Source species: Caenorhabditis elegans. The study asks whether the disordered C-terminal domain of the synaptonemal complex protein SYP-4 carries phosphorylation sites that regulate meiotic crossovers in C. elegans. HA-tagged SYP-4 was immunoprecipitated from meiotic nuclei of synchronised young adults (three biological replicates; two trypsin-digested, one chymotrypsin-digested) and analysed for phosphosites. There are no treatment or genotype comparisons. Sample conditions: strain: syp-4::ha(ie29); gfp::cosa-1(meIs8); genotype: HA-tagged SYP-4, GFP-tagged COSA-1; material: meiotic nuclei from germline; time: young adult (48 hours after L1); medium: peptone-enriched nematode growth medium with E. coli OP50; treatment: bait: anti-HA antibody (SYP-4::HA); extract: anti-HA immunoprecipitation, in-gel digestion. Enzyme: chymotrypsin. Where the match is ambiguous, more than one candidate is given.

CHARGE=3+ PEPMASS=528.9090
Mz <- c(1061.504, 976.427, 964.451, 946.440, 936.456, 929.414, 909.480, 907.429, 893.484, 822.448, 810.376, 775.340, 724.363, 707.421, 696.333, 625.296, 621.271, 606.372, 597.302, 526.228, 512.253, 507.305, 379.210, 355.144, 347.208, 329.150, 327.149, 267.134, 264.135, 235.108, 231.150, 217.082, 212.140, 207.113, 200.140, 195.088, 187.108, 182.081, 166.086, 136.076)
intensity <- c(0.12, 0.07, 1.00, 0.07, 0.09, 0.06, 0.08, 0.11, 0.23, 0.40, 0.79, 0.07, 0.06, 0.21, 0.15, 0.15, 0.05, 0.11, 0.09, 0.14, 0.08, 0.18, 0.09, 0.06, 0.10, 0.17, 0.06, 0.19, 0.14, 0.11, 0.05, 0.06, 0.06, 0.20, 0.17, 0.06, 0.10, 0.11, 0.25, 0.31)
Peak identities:
* 166.086 = y_1 +F
* 267.134 = y_2 +T
* 621.271 = y_5 +PPC[Carbamidomethyl]
* 775.340 = y_7 +PG
* 195.088 = b_2 +GH
* 526.228 = b_5 +GHH
* 625.296 = b_6 +V
* 696.333 = b_7 +A
* 810.376 = b_8 +N
* 907.429 = b_9 +P
* 964.451 = b_10 +G
* 1061.504 = b_11 +P
* 946.440 = b_10-H2O
* 597.302 = a_6
* 936.456 = a_10
* 355.144 = internal PPC[Carbamidomethyl]
Interpretation: GHGHHVANPGPPC[Carbamidomethyl]TF (prob. 0.99)
Precursor mass error: -0.0 ppm; Share of listed intensity explained: 51%; Bond coverage: 10 of 14; Protein: Deltamethrin resistance protein prag01 domain-containing protein (CELE_F23H11.5, O01917); Location: 21-35; Protein's organism: Caenorhabditis elegans; Peptide ends: one end was not made by the enzyme; Order not fixed by the main ion series: G1-H2, G3-H5, P12-C13